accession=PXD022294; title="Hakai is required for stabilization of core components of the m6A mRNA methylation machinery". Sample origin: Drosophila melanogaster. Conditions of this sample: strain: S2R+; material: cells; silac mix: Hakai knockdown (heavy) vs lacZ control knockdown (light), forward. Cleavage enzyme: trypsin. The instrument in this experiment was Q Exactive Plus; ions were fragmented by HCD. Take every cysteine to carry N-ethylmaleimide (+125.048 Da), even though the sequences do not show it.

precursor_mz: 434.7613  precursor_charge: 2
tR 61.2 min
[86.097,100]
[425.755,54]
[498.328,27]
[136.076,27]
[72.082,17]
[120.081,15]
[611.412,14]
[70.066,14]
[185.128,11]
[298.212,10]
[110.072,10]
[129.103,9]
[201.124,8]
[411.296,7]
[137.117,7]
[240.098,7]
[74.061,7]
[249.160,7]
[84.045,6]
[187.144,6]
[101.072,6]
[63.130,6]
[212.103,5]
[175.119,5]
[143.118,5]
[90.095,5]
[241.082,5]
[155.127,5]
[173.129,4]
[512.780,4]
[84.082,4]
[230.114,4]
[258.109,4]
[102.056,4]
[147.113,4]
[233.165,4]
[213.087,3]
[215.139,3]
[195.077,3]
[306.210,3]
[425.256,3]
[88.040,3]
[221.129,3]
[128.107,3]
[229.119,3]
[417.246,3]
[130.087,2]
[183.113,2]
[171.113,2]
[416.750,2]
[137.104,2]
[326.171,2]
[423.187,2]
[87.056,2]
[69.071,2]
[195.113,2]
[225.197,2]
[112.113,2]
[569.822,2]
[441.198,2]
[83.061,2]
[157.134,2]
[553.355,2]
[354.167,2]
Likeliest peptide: QEISILR[+10.0083] (99%)
Modifications: a heavy SILAC label on R7; Molecular formula: C31[13C]6H67N7[15N]4O12; Calculated monoisotopic mass: 867.5053 Da; Error: +3.1 ppm; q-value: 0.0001; Observed mass: 867.508 Da; Order not fixed by the main ion series: Q1-E2
Matched peaks: 84.045 (immonium E-18) | 86.097 (immonium L/I) | 101.072 (a1) | 102.056 (immonium E) | 173.129 (int IS-28) | 183.113 (int IS-18) | 185.128 (y1) | 201.124 (int IS) | 230.114 (a2) | 240.098 (b2-18) | 241.082 (b2-17) | 258.109 (b2) | 298.212 (y2) | 306.210 (y5(2+)) | 354.167 (b3-17) | 411.296 (y3) | 425.755 (precursor-18(2+)) | 441.198 (b4-17) | 498.328 (y4) | 611.412 (y5)